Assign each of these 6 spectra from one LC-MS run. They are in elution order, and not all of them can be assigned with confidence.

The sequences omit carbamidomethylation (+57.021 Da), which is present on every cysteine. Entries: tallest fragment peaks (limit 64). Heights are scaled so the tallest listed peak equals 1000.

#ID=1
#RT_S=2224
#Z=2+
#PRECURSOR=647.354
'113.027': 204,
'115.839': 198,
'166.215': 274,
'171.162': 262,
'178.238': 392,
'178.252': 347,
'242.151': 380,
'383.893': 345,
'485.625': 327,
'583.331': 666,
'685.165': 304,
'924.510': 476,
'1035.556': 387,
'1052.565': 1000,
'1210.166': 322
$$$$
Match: LQQNNIHTVAR
P(correct): 0.90
Runners-up: none close
Calculated monoisotopic mass: 1292.6949 Da | Species: Caenorhabditis elegans | Residues the ladder does not order: L1-Q2, N4-I6, H7-R11
Assignments: [(242.151, "b2"), (583.331, "y5"), (924.510, "y8"), (1052.565, "y9")]

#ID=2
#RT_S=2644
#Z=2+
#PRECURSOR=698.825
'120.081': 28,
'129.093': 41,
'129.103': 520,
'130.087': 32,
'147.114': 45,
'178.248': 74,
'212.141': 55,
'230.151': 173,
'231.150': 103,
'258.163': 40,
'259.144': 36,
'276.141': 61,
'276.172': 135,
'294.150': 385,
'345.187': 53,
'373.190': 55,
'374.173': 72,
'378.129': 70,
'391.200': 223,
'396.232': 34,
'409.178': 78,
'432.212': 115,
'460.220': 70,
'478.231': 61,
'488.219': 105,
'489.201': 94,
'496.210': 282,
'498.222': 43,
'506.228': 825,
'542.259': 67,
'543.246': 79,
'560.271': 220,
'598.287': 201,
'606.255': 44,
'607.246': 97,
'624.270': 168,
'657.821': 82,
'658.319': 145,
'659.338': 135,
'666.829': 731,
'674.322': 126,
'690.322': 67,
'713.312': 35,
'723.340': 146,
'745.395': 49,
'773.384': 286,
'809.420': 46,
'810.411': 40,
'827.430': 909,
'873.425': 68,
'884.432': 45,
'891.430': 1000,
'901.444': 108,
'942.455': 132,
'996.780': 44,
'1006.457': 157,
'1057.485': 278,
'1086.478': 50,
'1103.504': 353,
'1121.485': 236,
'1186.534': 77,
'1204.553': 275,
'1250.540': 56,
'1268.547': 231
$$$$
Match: KFDDPAVQSDM[+15.9949]K
P(correct): 0.99
Runners-up: none close
Calculated monoisotopic mass: 1395.6340 Da | Species: Caenorhabditis elegans | Residues the ladder does not order: P5-A6
Assignments: [(120.081, "imm. F"), (129.103, "y1-18"), (130.087, "y1-17"), (147.114, "y1"), (230.151, "y2-64"), (258.163, "b2-18"), (259.144, "b2-17"), (276.141, "y2-18"), (276.172, "b2"), (294.150, "y2"), (373.190, "b3-18"), (374.173, "b3-17"), (378.129, "internal FDD"), (391.200, "b3"), (409.178, "y3"), (432.212, "y4-64"), (478.231, "a4"), (488.219, "b4-18"), (489.201, "b4-17"), (496.210, "y4"), (506.228, "b4"), (543.246, "b10-18^2"), (560.271, "y5-64"), (598.287, "internal PAVQSD"), (606.255, "y5-18"), (607.246, "y5-17"), (624.270, "y5"), (659.338, "y6-64"), (666.829, "p-64^2"), (674.322, "b6"), (690.322, "p-17^2"), (723.340, "y6"), (745.395, "a7"), (773.384, "b7"), (827.430, "y8-64"), (873.425, "y8-18"), (891.430, "y8"), (901.444, "b8"), (942.455, "y9-64"), (1006.457, "y9"), (1057.485, "y10-64"), (1086.478, "b10-17"), (1103.504, "b10"), (1121.485, "y10"), (1204.553, "y11-64"), (1250.540, "b11"), (1268.547, "y11")]

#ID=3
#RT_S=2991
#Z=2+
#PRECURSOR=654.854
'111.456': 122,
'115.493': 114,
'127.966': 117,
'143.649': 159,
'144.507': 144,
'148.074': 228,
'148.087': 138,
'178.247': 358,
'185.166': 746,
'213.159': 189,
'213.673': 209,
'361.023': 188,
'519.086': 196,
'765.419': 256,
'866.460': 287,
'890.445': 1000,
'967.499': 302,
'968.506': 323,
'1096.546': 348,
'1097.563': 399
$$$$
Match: VIETTTTTTVSR
P(correct): 0.90
Runners-up: none close
Calculated monoisotopic mass: 1307.6933 Da | Species: Caenorhabditis elegans | Residues the ladder does not order: V1-I2, T6-R12
Assignments: [(185.166, "a2"), (213.159, "b2"), (765.419, "y7"), (866.460, "y8"), (967.499, "y9"), (968.506, "y9+i"), (1096.546, "y10")]

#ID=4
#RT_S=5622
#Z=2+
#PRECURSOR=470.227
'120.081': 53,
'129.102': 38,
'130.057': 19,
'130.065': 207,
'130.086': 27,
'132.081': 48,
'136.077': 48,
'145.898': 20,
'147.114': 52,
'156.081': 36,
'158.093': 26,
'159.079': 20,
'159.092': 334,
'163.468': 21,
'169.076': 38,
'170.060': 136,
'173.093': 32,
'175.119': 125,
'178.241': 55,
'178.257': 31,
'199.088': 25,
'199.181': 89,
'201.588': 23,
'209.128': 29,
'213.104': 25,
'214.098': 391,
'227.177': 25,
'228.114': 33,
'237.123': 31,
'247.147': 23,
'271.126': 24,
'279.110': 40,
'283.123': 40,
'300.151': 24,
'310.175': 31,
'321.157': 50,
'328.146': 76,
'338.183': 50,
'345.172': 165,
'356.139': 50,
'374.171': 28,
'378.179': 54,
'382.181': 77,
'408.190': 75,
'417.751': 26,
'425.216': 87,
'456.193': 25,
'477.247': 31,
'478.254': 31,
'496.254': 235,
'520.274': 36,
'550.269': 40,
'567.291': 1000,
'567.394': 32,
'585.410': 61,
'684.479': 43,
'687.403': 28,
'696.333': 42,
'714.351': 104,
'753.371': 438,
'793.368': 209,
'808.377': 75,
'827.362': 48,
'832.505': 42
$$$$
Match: WWAASYR
P(correct): 0.99
Runners-up: none close
Calculated monoisotopic mass: 938.4399 Da | Species: Caenorhabditis elegans | Residues the ladder does not order: none
Assignments: [(136.077, "imm. Y"), (158.093, "y1-17"), (159.079, "internal AS"), (159.092, "imm. W"), (175.119, "y1"), (321.157, "y2-17"), (338.183, "y2"), (345.172, "a2"), (408.190, "y3-17"), (425.216, "y3"), (496.254, "y4"), (550.269, "y5-17"), (567.291, "y5"), (753.371, "y6")]

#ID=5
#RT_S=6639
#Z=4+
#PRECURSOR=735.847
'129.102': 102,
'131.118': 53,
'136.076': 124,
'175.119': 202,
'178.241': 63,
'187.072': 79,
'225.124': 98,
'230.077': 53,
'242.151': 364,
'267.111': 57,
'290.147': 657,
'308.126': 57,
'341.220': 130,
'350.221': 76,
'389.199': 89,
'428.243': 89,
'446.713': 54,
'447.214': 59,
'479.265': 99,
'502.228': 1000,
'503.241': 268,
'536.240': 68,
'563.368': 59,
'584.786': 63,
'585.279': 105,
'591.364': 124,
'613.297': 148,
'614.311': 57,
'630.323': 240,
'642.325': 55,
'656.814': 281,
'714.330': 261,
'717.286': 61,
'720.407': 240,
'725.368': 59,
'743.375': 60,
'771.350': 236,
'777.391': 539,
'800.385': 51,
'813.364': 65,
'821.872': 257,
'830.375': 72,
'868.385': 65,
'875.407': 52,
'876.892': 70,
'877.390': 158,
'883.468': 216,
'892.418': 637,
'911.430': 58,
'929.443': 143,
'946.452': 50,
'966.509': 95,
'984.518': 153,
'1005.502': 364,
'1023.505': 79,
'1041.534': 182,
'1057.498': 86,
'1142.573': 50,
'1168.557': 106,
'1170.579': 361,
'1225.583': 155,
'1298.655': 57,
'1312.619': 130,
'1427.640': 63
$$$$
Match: IQVLHEYTGEQTNDSGYIDFKPDDR
P(correct): 0.99
Runners-up: none close
Calculated monoisotopic mass: 2939.3573 Da | Species: Caenorhabditis elegans | Residues the ladder does not order: I1-Q2, L4-H5, P22-D23
Assignments: [(136.076, "imm. Y"), (175.119, "y1"), (187.072, "internal GE"), (225.124, "b2-17"), (230.077, "internal ND"), (242.151, "b2"), (267.111, "internal HE"), (290.147, "y2"), (308.126, "internal SGY"), (341.220, "b3"), (350.221, "internal VLH"), (389.199, "y6^2"), (446.713, "y7^2"), (447.214, "y7^2+i"), (479.265, "internal VLHE"), (502.228, "y4"), (563.368, "a5"), (584.786, "y9^2"), (591.364, "b5"), (613.297, "y10^2"), (630.323, "y5"), (656.814, "y11^2"), (714.330, "y12^2"), (720.407, "b6"), (771.350, "y13^2"), (777.391, "y6"), (813.364, "y14-17^2"), (821.872, "y14^2"), (876.892, "y15-18^2"), (877.390, "y15-17^2"), (883.468, "b7"), (892.418, "y7"), (966.509, "b8-18"), (984.518, "b8"), (1005.502, "y8"), (1041.534, "b9"), (1168.557, "y9"), (1170.579, "b10"), (1225.583, "y10"), (1312.619, "y11"), (1427.640, "y12")]

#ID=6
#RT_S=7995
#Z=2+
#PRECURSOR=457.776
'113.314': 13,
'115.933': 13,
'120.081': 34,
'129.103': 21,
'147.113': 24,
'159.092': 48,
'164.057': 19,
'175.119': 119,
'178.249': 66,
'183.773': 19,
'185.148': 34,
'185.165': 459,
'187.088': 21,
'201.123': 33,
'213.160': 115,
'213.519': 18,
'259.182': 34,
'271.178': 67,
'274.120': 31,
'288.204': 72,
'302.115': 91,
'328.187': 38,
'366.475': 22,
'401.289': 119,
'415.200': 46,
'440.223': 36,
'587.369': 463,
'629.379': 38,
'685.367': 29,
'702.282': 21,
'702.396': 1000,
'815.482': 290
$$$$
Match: VIDWIIR
P(correct): 0.50
Runners-up: VLDWILR (confidence 0.50)
Leucine and isoleucine cannot be told apart here.
Assignments for the leading candidate: [(159.092, "imm. W"), (175.119, "y1"), (185.165, "a2"), (213.160, "b2"), (271.178, "y2-17"), (274.120, "internal DW-28"), (288.204, "y2"), (302.115, "internal DW"), (328.187, "b3"), (401.289, "y3"), (415.200, "internal IDW"), (587.369, "y4"), (685.367, "y5-17"), (702.396, "y5"), (815.482, "y6")]

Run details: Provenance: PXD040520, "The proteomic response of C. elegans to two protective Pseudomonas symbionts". The sample derives from Caenorhabditis elegans. Sample details: material: whole body; genotype: wild type; treatment: Pseudomonas lurida MYb11; time: 12 h post L4 (young adult); medium: peptone-free medium plates. Proteins were proteolysed with trypsin. The fragmentation method was HCD, and the measurements were made on Orbitrap Fusion Lumos.